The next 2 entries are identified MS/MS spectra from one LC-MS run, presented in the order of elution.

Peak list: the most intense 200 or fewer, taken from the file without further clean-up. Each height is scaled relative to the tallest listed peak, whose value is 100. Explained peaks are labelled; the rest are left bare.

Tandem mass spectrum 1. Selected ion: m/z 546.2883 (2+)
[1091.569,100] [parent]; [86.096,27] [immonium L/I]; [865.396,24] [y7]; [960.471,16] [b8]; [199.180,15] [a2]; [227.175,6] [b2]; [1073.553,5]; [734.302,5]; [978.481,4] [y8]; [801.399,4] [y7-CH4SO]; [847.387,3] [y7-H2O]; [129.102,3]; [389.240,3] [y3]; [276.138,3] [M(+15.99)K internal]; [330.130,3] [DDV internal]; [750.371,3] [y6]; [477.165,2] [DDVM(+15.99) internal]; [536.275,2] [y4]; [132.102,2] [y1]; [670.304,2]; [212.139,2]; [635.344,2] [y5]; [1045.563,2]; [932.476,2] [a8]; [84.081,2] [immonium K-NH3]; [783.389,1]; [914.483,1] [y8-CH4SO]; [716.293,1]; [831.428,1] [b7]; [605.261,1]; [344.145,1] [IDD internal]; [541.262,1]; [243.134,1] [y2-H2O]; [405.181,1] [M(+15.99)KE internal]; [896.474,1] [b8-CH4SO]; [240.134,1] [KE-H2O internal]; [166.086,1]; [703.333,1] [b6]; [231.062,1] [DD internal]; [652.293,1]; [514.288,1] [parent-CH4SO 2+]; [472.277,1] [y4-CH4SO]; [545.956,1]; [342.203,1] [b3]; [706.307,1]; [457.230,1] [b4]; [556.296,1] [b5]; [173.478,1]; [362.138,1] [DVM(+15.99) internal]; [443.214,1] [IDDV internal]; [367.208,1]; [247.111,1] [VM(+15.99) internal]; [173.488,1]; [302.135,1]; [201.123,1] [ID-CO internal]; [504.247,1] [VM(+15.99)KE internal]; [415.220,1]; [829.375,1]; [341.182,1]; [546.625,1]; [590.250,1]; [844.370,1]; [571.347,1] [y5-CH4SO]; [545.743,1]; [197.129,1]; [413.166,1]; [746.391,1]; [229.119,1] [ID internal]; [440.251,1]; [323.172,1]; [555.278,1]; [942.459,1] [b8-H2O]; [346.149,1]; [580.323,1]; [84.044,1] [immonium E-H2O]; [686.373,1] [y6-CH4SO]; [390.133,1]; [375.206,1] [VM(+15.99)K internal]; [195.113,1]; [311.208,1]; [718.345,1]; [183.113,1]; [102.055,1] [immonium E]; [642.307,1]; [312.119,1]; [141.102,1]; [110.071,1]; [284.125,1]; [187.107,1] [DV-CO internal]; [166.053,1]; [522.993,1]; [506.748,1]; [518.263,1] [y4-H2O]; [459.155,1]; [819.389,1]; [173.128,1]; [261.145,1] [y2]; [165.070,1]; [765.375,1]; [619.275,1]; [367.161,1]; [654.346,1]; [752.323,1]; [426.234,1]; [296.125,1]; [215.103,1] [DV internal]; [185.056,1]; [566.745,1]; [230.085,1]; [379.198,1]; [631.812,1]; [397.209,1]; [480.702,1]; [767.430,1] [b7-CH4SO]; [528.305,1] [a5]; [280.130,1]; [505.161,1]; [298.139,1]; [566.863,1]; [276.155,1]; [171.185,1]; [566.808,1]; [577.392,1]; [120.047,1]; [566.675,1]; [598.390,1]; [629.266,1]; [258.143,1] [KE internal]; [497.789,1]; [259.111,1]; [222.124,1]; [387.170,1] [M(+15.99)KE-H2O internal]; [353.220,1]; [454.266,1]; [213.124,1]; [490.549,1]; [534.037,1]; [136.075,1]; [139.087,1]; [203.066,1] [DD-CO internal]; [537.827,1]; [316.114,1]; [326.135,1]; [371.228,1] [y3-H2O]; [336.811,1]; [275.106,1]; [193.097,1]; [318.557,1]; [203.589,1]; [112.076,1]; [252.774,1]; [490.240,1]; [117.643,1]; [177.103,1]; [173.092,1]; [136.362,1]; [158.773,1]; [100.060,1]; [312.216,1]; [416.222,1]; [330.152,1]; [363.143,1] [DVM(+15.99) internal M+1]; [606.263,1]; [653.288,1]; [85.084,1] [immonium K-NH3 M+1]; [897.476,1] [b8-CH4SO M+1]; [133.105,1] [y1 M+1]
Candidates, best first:
1) IIDDVM(+15.99)KEL	99%
Precursor error: +3.7 ppm
Share of listed intensity explained: 84%
Precursor neutral mass: 1090.562 Da

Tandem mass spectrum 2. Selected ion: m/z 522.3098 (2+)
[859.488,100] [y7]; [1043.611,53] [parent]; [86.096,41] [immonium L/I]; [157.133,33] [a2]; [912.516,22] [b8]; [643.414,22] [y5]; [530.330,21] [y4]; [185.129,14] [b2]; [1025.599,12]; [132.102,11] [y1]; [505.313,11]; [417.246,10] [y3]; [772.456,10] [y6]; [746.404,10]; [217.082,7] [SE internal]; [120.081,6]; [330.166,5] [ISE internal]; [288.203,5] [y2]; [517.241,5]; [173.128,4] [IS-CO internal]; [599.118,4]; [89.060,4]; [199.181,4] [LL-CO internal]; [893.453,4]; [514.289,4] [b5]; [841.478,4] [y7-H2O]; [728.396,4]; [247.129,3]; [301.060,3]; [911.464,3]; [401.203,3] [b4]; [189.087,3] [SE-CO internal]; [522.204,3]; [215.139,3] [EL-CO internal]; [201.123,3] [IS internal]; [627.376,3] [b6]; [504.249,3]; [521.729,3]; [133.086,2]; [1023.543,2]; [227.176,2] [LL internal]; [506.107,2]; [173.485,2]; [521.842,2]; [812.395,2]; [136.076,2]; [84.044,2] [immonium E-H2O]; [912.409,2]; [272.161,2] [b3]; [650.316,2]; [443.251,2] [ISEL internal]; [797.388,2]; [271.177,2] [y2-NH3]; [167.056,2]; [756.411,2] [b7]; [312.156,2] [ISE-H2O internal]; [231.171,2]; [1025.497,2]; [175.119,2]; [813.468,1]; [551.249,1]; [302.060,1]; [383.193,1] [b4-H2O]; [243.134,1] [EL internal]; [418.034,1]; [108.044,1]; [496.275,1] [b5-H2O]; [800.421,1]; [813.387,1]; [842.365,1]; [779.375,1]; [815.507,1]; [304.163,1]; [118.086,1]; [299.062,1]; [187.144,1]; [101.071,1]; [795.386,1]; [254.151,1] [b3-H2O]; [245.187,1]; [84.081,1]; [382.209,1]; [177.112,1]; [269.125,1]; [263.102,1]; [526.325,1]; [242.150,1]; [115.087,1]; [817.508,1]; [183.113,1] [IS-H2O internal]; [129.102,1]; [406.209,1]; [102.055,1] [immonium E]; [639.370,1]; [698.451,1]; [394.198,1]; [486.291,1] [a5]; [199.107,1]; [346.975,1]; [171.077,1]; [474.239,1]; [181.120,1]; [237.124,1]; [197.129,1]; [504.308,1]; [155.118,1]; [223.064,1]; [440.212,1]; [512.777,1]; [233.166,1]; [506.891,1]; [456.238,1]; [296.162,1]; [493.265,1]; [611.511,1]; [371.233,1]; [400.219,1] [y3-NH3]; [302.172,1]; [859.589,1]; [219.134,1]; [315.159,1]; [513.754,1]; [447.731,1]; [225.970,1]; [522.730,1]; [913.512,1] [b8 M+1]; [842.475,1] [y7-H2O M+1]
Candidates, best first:
1) AISELLERL	99%
Precursor error: +2.7 ppm
Share of listed intensity explained: 72%
Precursor neutral mass: 1042.605 Da

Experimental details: The sample was obtained from Homo sapiens. Protease treatment was omitted before the peptides were measured. The peptides were measured on Orbitrap Fusion.